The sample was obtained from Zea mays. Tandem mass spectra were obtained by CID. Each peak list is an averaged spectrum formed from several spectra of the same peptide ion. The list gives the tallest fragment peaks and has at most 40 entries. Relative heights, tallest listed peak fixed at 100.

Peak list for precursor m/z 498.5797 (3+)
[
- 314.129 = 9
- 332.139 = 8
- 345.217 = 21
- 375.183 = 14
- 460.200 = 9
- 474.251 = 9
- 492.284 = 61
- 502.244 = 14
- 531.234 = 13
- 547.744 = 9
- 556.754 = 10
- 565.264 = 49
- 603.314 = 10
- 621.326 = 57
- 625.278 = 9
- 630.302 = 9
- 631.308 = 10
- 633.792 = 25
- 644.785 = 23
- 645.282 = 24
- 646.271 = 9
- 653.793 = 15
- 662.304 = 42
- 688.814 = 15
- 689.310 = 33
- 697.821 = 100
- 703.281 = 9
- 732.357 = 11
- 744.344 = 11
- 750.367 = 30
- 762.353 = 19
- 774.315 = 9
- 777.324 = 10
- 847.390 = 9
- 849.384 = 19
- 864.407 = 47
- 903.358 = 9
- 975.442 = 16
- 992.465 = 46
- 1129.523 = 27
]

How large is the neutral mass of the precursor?
1492.717 Da; that is (m/z − 1.00728) times 3.

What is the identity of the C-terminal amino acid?
Arginine (R)

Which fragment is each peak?
y3 = 345.217 | y4 = 492.284 | y5 = 621.326 | y6 = 750.367 | y7 = 864.407 | y8 = 992.465 | y9 = 1129.523 | y9^2+ = 565.264 | y10^2+ = 633.792 | y11^2+ = 662.304 | y12^2+ = 697.821 | b5 = 502.244 | b6 = 630.302 | b7 = 744.344 | y5-18 = 603.314 | y6-18 = 732.357 | y8-17 = 975.442 | y9-17^2+ = 556.754 | y10-17^2+ = 625.278 | y11-17^2+ = 653.793 | y12-18^2+ = 688.814 | y12-17^2+ = 689.310 | a5 = 474.251 | GHH internal = 332.139 | GHHQ internal = 460.200

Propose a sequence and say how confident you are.
VAGHHQNEEFAVR (confident)